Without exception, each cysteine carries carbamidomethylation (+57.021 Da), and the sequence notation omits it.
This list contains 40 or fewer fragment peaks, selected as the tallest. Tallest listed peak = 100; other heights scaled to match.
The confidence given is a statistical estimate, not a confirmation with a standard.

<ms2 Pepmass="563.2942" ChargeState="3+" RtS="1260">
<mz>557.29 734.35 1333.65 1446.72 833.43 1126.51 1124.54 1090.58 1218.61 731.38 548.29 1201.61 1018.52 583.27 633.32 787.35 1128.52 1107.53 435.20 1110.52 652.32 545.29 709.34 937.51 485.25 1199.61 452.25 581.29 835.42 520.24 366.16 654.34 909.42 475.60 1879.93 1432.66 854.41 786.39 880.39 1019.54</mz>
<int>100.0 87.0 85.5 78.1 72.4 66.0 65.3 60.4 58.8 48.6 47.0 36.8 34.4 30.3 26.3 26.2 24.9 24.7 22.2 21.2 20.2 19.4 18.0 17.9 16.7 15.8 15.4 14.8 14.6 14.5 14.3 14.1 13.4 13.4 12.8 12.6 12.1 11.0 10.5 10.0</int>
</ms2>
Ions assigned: 435.20: y4, 452.25: b4-H2O, 545.29: y11²⁺, 548.29: y5, 557.29: p-H2O³⁺, 581.29: b5-H2O, 652.32: b6-H2O, 709.34: b7-H2O, 734.35: y7, 833.43: y8, 937.51: b9-NH3, 1018.52: y10, 1201.61: y12-NH3, 1218.61: y12, 1333.65: y13, 1446.72: y14
Call: QILDEAGKVGELCAGK
ID confidence: very high
Formula: C71H122N20O25S | Calculated monoisotopic mass: 1686.8611 Da | Backbone bonds with an ion: 9 of 15 | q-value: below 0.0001 | From protein: Vinculin (VCL, P18206) | Observed mass: 1686.861 Da | Order not shown by the fragments: Q1-I2, G7-K8, G10-E11, C13-K16

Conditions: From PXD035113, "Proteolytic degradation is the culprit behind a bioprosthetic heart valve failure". Species sampled: Homo sapiens. Peptides were produced with trypsin as the protease. The instrument in this experiment was maXis.